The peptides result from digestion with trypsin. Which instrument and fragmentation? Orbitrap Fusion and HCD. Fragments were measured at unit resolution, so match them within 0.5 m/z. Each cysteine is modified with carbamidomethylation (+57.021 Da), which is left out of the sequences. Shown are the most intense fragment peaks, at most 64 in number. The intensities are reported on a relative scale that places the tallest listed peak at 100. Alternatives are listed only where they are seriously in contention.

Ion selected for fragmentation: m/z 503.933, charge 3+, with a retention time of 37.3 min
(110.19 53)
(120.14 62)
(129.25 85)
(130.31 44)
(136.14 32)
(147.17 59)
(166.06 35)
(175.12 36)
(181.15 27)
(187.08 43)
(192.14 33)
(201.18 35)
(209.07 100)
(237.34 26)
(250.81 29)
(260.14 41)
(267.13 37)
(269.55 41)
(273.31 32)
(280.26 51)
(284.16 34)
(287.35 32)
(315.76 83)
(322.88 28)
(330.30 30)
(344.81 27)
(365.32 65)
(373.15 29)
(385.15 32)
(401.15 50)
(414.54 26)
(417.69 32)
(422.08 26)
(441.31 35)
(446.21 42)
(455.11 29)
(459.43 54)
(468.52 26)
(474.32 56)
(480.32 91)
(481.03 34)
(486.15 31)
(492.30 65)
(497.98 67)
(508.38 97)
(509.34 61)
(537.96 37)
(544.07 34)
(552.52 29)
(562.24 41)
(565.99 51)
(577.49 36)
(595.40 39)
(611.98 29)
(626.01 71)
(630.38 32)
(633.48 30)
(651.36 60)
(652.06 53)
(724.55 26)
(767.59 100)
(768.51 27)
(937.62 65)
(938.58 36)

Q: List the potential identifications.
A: AHGGIHGLSSFGELK
Assignment confidence: 0.99

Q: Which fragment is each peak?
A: 110.19 H immonium, 120.14 F immonium, 147.17 y(1), 181.15 a(2), 209.07 b(2), 260.14 y(2), 287.35 b(6)^2+, 315.76 b(7)^2+, 446.21 y(4), 459.43 b(10)^2+, 497.98 prec-H2O^3+, 537.96 y(10)^2+, 552.52 b(12)-H2O^2+, 626.01 b(13)^2+, 630.38 b(7), 651.36 y(13)^2+, 767.59 y(7), 768.51 y(7) M+1, 937.62 y(9), 938.58 y(9) M+1

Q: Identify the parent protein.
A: Extracellular solute-binding protein family 5 (Mchl_0388, B7L046), residues 35 to 49.

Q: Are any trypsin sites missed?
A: No, none.

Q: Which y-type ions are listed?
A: y1, y2, y4, y7, y9, y10 and y13.

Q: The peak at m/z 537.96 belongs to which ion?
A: m/z 537.96 is due to y(10)^2+, that is, the last 10 residues (HGLSSFGELK), charge 2+.